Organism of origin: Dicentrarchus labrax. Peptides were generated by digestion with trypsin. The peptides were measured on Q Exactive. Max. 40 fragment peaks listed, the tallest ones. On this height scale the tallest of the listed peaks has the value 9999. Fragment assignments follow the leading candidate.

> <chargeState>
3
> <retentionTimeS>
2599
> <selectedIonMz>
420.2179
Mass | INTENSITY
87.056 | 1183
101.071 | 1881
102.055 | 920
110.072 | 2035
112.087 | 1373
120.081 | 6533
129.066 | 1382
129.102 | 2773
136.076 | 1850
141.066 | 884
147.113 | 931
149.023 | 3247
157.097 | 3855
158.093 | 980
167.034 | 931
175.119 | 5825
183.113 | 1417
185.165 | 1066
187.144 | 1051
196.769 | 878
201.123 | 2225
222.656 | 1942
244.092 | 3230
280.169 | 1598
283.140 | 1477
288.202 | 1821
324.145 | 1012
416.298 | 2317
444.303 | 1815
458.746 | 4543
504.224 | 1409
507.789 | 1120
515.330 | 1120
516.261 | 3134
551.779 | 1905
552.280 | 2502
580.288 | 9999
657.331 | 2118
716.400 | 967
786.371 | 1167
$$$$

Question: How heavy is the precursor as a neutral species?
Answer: From (m/z − 1.00728) × 3 we get 1257.632 Da.

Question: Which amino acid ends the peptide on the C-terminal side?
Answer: Arginine, written R.

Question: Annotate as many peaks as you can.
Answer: 101.071 is int GA-CO, 102.055 is imm. E, 112.087 is imm. R-NH3, 129.066 is int GA, 129.102 is a2, 157.097 is b2, 158.093 is y1-NH3, 175.119 is y1, 222.656 is y3++, 244.092 is int GAD, 280.169 is y4++, 444.303 is y3, 458.746 is y7++, 516.261 is y8++, 551.779 is y9++, 552.280 is y9++ iso1, 580.288 is y10++, 657.331 is y5-NH3, 786.371 is y6-NH3

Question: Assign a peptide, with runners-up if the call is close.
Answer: VGADLEDDIRR
Confidence in the match: very high, 99%

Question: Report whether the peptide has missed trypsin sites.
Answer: 1 missed: after R10.

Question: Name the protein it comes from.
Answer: Mitochondrial enolase superfamily member 1 (A0A8C4HJB6), residues 220 to 230; the same sequence is also encoded elsewhere (other genes: 6).

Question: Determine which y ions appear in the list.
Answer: y1, y3, y4, y7, y8, y9 and y10.

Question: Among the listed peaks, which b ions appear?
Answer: b2.